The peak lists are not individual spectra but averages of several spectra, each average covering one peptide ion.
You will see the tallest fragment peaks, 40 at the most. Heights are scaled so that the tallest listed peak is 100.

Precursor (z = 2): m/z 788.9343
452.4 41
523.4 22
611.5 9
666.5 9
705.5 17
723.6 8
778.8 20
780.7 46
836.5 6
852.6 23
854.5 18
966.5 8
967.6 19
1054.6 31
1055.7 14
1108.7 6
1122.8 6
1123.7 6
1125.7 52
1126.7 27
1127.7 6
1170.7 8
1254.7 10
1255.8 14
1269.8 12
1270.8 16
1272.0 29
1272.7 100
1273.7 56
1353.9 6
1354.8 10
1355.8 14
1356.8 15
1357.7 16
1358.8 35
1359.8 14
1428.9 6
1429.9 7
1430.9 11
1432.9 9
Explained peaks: 452.4 = b1 | 523.4 = b2 | 611.5 = y2 | 705.5 = b4-H2O | 723.6 = b4 | 836.5 = y4-H2O | 852.6 = b5 | 854.5 = y4 | 966.5 = b6 | 967.6 = y5 | 1054.6 = y6 | 1055.7 = y6 isotope | 1125.7 = y7 | 1126.7 = y7 isotope
Match: [iTRAQ8plex]-FASIENC[Carbamidomethyl]K[iTRAQ8plex] (confidence 99%)
Modifications: an iTRAQ 8-plex tag on the N-terminus, carbamidomethylation on C7 and an iTRAQ 8-plex tag on K8; Calculated monoisotopic mass: 1575.8540 Da; Order not fixed by the main ion series: C7-K8

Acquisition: The sample material stems from Arabidopsis thaliana. Fragmentation was carried out by CID. Fragment masses are of low resolution, good to about 0.5 m/z.